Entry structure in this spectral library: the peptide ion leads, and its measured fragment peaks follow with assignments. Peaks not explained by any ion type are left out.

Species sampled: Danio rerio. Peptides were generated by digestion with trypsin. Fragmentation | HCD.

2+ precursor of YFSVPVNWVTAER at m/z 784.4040
BEGIN PEAKS
mz 159.092 abund 3 <Imm-W>
mz 169.134 abund 5 <int VP-CO>
mz 175.119 abund 5 <y1>
mz 197.129 abund 4 <int VP>
mz 235.108 abund 2 <int FS>
mz 283.145 abund 27 <a2>
mz 311.140 abund 20 <b2>
mz 311.172 abund 3 <int PVN>
mz 375.199 abund 1 <y3>
mz 380.161 abund 36 <b3-H2O>
mz 398.172 abund 14 <b3>
mz 476.248 abund 3 <y4>
mz 479.230 abund 2 <b4-H2O>
mz 497.251 abund 2 <int PVNW>
mz 527.773 abund 1 <y9-NH3^2+>
mz 536.284 abund 5 <y9^2+>
mz 575.316 abund 4 <y5>
mz 596.320 abund 2 <int PVNWV>
mz 761.396 abund 5 <y6>
mz 875.439 abund 11 <y7>
mz 974.509 abund 5 <y8>
mz 1053.553 abund 2 <y9-H2O>
mz 1054.535 abund 3 <y9-NH3>
mz 1071.561 abund 100 <y9>
mz 1170.629 abund 4 <y10>
mz 1257.662 abund 19 <y11>
mz 1404.730 abund 1 <y12>
END PEAKS
P(correct): 99%

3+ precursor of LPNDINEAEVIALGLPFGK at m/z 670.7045
BEGIN PEAKS
mz 157.134 abund 9 <int IA-CO>
mz 183.150 abund 15 <a2>
mz 185.129 abund 10 <int IA>
mz 204.135 abund 24 <y2>
mz 351.203 abund 9 <y3>
mz 430.246 abund 9 <y4-H2O>
mz 440.215 abund 11 <b4>
mz 448.256 abund 100 <y4>
mz 554.260 abund 13 <int PNDIN>
mz 561.341 abund 11 <y5>
mz 618.363 abund 52 <y6>
mz 667.342 abund 11 <b6>
mz 731.446 abund 26 <y7>
mz 796.384 abund 19 <b7>
mz 802.483 abund 39 <y8>
mz 867.427 abund 10 <b8>
mz 915.568 abund 13 <y9>
mz 996.464 abund 55 <b9>
mz 1095.534 abund 37 <b10>
END PEAKS
P(correct): 99%

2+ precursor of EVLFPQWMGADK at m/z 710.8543
BEGIN PEAKS
mz 201.124 abund 86 <a2>
mz 211.108 abund 20 <b2-H2O>
mz 226.119 abund 37 <int PQ>
mz 229.119 abund 100 <b2>
mz 233.166 abund 41 <int LF-CO>
mz 261.161 abund 14 <int LF>
mz 262.141 abund 9 <y2>
mz 324.193 abund 19 <b3-H2O>
mz 342.203 abund 26 <b3>
mz 390.200 abund 24 <y4>
mz 412.199 abund 18 <int PQW>
mz 466.720 abund 23 <y8^2+>
mz 521.240 abund 23 <y5>
mz 543.241 abund 6 <int PQWM>
mz 671.301 abund 6 <int PQWMGA>
mz 707.320 abund 40 <y6>
mz 818.355 abund 8 <y7-NH3>
mz 835.375 abund 8 <y7>
mz 932.432 abund 90 <y8>
mz 1079.499 abund 17 <y9>
mz 1080.504 abund 23 <y9 isotope>
END PEAKS
P(correct): 99%

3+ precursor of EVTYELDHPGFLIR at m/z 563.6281
BEGIN PEAKS
mz 175.119 abund 15 <y1>
mz 201.124 abund 64 <a2>
mz 211.108 abund 8 <b2-H2O>
mz 225.099 abund 5 <int DH-CO>
mz 229.119 abund 8 <b2>
mz 237.124 abund 46 <int TY-CO>
mz 253.094 abund 10 <int DH>
mz 265.119 abund 19 <int TY>
mz 293.114 abund 10 <int YE>
mz 312.156 abund 12 <b3-H2O>
mz 351.719 abund 10 <y6^2+>
mz 366.179 abund 7 <int LDH>
mz 394.162 abund 9 <int TYE>
mz 420.249 abund 10 <y7^2+>
mz 477.763 abund 6 <y8^2+>
mz 495.220 abund 5 <int ELDH>
mz 525.300 abund 5 <y9-H2O^2+>
mz 534.304 abund 10 <y9^2+>
mz 589.821 abund 17 <y10-H2O^2+>
mz 598.826 abund 19 <y10^2+>
mz 605.378 abund 13 <y5>
mz 680.359 abund 12 <y11^2+>
mz 702.431 abund 100 <y6>
mz 730.883 abund 10 <y12^2+>
mz 839.491 abund 23 <y7>
mz 954.517 abund 14 <y8>
mz 1067.605 abund 6 <y9>
mz 1196.644 abund 7 <y10>
END PEAKS
P(correct): 99%

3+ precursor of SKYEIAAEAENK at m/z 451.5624
BEGIN PEAKS
mz 147.113 abund 83 <y1>
mz 244.130 abund 31 <y2-NH3>
mz 261.157 abund 89 <y2>
mz 343.162 abund 39 <int AAEA>
mz 372.190 abund 27 <y3-H2O>
mz 461.236 abund 100 <y4>
mz 508.242 abund 65 <b4>
mz 572.269 abund 31 <y5-H2O>
mz 590.279 abund 82 <y5>
mz 621.327 abund 40 <b5>
mz 661.312 abund 77 <y6>
mz 732.356 abund 31 <y7>
END PEAKS
P(correct): 99%

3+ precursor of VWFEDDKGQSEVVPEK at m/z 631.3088
BEGIN PEAKS
mz 159.092 abund 22 <Imm-W>
mz 199.108 abund 10 <int PE-CO>
mz 227.103 abund 18 <int PE>
mz 249.124 abund 6 <int FE-CO>
mz 258.146 abund 7 <y2-H2O>
mz 258.161 abund 34 <a2>
mz 276.156 abund 9 <y2>
mz 277.118 abund 4 <int FE>
mz 286.156 abund 25 <b2>
mz 355.198 abund 7 <y3-H2O>
mz 373.209 abund 100 <y3>
mz 472.278 abund 9 <y4>
mz 571.347 abund 4 <y5>
mz 608.314 abund 5 <y11^2+>
mz 665.830 abund 7 <y12^2+>
mz 721.344 abund 5 <y13-H2O^2+>
mz 730.353 abund 9 <y13^2+>
mz 787.421 abund 4 <y7>
mz 803.885 abund 14 <y14^2+>
mz 804.387 abund 19 <y14^2+ isotope>
mz 972.507 abund 12 <y9>
END PEAKS
P(correct): 98%